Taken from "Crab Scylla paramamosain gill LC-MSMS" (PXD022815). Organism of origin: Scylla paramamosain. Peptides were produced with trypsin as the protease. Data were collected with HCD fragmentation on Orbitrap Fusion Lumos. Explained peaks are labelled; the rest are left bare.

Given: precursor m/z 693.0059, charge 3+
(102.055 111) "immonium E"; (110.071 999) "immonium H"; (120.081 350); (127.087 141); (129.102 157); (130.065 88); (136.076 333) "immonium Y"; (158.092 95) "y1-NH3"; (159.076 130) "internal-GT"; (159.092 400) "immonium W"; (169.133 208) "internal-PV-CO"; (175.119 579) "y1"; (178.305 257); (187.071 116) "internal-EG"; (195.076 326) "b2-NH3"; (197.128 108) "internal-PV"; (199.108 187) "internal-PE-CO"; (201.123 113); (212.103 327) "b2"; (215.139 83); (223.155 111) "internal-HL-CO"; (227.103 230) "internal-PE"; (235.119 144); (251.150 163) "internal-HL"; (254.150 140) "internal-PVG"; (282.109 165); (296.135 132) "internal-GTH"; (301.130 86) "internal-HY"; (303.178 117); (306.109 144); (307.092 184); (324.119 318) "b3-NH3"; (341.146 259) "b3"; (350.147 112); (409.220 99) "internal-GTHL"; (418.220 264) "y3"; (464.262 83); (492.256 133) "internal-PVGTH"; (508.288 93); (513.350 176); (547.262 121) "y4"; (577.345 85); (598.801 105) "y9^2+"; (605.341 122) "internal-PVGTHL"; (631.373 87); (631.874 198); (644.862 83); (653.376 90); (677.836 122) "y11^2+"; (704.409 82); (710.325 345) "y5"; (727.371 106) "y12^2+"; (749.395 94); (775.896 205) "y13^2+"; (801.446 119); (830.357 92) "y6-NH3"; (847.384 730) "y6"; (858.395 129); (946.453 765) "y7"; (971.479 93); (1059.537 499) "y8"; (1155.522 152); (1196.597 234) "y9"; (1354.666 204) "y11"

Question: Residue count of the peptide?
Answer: Its length is 17 residues.

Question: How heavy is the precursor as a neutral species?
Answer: Subtract 1.00728 from the m/z and multiply the result by 3: 2075.996 Da.

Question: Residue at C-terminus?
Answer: R, that is, arginine.

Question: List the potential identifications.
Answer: NPEWPVGTHLVHYEGWR
How sure: 99%
Close rivals: none in contention

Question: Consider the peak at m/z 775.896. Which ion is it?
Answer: The ion observed at m/z 775.896 is y13^2+. It represents the last 13 residues (PVGTHLVHYEGWR), charge 2+.